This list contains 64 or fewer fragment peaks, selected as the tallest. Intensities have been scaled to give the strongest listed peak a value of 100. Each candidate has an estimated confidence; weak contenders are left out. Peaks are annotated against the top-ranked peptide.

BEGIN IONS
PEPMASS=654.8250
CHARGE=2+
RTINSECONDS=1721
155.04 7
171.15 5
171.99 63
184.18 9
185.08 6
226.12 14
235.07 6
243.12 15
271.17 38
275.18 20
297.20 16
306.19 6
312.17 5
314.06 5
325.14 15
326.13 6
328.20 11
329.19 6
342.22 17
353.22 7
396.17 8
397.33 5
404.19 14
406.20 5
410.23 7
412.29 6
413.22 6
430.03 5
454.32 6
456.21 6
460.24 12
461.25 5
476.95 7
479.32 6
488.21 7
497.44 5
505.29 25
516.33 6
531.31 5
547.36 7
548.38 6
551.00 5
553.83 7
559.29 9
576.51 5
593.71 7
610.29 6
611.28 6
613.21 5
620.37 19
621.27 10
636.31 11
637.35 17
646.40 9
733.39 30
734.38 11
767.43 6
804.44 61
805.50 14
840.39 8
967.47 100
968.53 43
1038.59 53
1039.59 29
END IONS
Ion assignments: {"275.18": "y3", "404.19": "y4", "620.37": "y6", "733.39": "y7", "804.44": "y8", "967.47": "y9", "1038.59": "y10", "171.99": "b2", "271.17": "b3", "342.22": "b4", "155.04": "b2-NH3", "325.14": "b4-NH3", "488.21": "b5-NH3", "559.29": "b6-NH3", "243.12": "a3", "505.29": "b5 or y5", "621.27": "y6 13C", "734.38": "y7 13C", "805.50": "y8 13C", "968.53": "y9 13C", "1039.59": "y10 13C"}
Hits: {"GNVAYAIDTEGAK": "99%"}
Formula: C56H89N15O21; Precursor error: -0.2 ppm; Bonds covered: 8 of 12; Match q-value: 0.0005; Measured neutral mass: 1307.635 Da; Order not fixed by the main ion series: G1-N2, D8-T9, G11-K13

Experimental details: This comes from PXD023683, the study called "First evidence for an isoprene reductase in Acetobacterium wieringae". Experimental condition: organism: enrichment culture (Acetobacterium wieringae and Comamonas sp.); material: cells; medium: H2/bicarbonate minimal medium; treatment: isoprene; time: 10 days. The proteins underwent trypsin digestion. For these measurements the instrument was Orbitrap Fusion Lumos and fragmentation was done by HCD. Fragment masses are of low resolution, good to about 0.5 m/z.